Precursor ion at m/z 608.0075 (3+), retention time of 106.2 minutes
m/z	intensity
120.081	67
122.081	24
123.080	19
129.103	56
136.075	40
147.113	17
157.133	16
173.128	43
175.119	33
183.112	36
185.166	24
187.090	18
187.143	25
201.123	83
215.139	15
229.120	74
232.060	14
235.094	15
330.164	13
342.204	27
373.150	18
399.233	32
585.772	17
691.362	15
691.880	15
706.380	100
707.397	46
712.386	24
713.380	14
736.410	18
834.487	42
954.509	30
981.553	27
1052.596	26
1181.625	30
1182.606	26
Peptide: LDLVTVEAFKPIFSSR
Match confidence: 0.99
Mods: none; Monoisotopic mass: 1821.0036 Da; Precursor mass error: -1.6 ppm; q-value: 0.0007; Neutral mass: 1821.001 Da; Residues whose order the peaks leave open: L1-D2, V4-V6, P11-S15
Ions assigned:
120.081 → imm(F)
175.119 → y1
201.123 → a2
229.120 → b2
330.164 → int(TVE)
342.204 → b3
706.380 → y6
834.487 → y7
981.553 → y8
1052.596 → y9
1181.625 → y10

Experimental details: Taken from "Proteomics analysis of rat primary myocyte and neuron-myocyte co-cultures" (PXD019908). Organism(s): Rattus norvegicus. Digested with trypsin. Acquisition was done on Q Exactive.